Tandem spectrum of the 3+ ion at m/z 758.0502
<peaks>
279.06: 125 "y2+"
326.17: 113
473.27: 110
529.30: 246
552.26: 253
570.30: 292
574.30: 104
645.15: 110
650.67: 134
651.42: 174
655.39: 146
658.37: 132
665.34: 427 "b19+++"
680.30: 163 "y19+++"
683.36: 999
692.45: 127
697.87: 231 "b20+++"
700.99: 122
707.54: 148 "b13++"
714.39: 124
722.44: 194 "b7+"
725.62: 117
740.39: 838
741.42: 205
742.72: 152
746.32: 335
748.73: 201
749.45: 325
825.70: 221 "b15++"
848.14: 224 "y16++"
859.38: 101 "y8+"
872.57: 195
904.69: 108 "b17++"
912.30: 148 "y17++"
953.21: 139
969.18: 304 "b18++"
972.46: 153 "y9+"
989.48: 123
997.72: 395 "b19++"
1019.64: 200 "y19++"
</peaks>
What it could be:
  SFSQKGSLISHQLVHTGEGPY (prob. 99%)
Elemental formula: C101H154N28O32 | Monoisotopic mass: 2271.1284 Da | Error: +0.2 ppm | Explained intensity: 35% | Cleavages seen: 11 of 20 | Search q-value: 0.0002 | Measured neutral mass: 2271.129 Da | Peptide ends: one end was not made by the enzyme | Order not shown by the fragments: S1-F2, S3-Q4, G6-S7, L8-Q12, V14-H15, T16-G17

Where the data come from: Conditions of this sample: run type: standard; material: synthetic tryptic peptide pool. The spectra come from Orbitrap Fusion ETD, and fragmentation was by CID. MS2 resolution: low (0.5 m/z tolerance). No biological sample was used; the peptides were synthesised.